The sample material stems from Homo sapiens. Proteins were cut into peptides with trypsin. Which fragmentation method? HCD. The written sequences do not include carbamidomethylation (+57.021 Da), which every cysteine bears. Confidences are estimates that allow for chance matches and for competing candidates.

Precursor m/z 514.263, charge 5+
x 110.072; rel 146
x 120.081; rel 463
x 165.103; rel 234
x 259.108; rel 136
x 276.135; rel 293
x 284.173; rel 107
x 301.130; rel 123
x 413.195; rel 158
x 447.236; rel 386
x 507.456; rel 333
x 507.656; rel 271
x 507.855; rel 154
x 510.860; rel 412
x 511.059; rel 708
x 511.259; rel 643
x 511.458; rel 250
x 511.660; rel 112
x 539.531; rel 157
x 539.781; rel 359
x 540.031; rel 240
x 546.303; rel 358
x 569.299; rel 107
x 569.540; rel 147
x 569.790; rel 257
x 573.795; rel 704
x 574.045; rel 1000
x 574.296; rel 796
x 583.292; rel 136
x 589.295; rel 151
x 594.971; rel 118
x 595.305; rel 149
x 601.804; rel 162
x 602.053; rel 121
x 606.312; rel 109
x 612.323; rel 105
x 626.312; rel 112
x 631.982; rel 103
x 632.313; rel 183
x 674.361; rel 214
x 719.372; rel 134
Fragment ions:
110.072,imm(H)
120.081,imm(F)
259.108,b2-NH3
276.135,b2
284.173,y2
413.195,b3
447.236,y3
510.860,precursor-NH3 5+
511.059,precursor-NH3 5+ 13C
511.259,precursor-NH3 5+ 13C2
511.458,precursor-NH3 5+ 13C3
546.303,y4
589.295,b15 3+
631.982,b16 3+
632.313,b16 3+ 13C
674.361,y5
Rank 1: FQHPSHELLKENGFTQQVYHK (fairly high, 90%)
Formula: C117H171N33O33
Calculated mass: 2566.2717 Da
Matched intensity: 43%
Backbone bonds with an ion: 7 of 20
Source protein: La-related protein 1B (LARP1B, Q659C4)
Location: 694-714